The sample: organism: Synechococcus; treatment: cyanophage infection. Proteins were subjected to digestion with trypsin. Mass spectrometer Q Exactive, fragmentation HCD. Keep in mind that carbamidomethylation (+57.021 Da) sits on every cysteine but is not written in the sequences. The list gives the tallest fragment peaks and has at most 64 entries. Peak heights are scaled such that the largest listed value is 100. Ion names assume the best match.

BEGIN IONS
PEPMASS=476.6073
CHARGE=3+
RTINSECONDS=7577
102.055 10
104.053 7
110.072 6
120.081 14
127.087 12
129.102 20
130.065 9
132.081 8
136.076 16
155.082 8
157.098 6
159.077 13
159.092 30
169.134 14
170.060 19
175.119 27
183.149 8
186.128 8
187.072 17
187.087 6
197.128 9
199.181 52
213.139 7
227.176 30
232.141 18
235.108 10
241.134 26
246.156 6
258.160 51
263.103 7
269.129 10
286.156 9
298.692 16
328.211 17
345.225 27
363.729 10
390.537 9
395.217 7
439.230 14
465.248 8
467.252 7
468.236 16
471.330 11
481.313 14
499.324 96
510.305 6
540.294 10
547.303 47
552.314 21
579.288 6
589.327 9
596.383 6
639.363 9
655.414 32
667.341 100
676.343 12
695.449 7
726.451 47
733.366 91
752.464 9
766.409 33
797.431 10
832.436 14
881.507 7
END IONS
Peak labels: y1 +R 175.119, y2 +G 232.141, y3 +L 345.225, y5 +AM 547.303, y6 +E 676.343, y7 +G 733.366, y8 +V 832.436, y9 2+ +P 465.248, b5 499.324, b6 +P 596.383, b6 2+ 298.692, b7 +V 695.449, b8 +G 752.464, b9 +E 881.507, b5-H2O 481.313, a5 471.330, immonium E 102.055, immonium M 104.053
Peptide candidates:
#1 KIASVPVGEAMLGR [confident]
Chemical formula: C62H110N18O18S | Precursor error: +2.4 ppm | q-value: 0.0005 | Neutral mass: 1426.800 Da